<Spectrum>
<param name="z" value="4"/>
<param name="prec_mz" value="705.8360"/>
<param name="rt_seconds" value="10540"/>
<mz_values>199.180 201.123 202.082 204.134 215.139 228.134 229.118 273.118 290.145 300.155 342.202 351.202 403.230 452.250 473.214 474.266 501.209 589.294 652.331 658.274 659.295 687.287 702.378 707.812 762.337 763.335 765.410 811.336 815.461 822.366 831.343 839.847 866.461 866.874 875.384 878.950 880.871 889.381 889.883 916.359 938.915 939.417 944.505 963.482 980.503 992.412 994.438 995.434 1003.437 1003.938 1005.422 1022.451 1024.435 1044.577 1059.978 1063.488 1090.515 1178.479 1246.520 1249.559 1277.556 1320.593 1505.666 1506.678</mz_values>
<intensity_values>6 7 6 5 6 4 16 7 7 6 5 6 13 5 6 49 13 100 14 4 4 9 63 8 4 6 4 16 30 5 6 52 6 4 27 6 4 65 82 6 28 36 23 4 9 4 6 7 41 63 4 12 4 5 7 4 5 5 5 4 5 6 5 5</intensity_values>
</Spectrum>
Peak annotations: [(290.145, "y2 +DR"), (403.230, "y3 +I"), (474.266, "y4 +A"), (589.294, "y5 +D"), (702.378, "y6 +L"), (815.461, "y7 +L"), (944.505, "y8 +E"), (501.209, "b4"), (687.287, "b5 +W"), (916.359, "b7 +ND"), (1246.520, "b10 +SSR"), (811.336, "b13^2+ +PYD"), (839.847, "b14^2+ +G"), (889.381, "b15^2+ +V"), (938.915, "b16^2+ +V"), (1003.437, "b17^2+ +E"), (1059.978, "b18^2+ +L"), (273.118, "y2-17"), (880.871, "b15-17^2+"), (994.438, "b17-18^2+"), (473.214, "a4"), (659.295, "a5"), (201.123, "VE-28 internal"), (229.118, "VE internal"), (300.155, "LDA internal"), (342.202, "VEL internal"), (889.883, "b15^2+ iso1"), (939.417, "b16^2+ iso1"), (1003.938, "b17^2+ iso1")]
Ranking:
#1 YAEHWNDSSRPYDGVVELLDAIDR, firm, 99%
Molecular formula: C124H182N34O42
Calculated mass: 2819.3151 Da
Precursor error: -0.1 ppm
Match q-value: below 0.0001
Protein match: phosphoglycolate phosphatase (gph, Q8KE05)
Species: Chlorobaculum tepidum
Residues whose order the peaks leave open: Y1-H4, N6-D7, S8-R10, P11-D13, D23-R24

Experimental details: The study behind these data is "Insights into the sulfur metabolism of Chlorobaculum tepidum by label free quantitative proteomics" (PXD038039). Sample from Chlorobaculum tepidum TLS. Conditions of this sample: material: whole cell lysate; time: 40 hours post incubation. Digest: trypsin. The fragments were produced by HCD.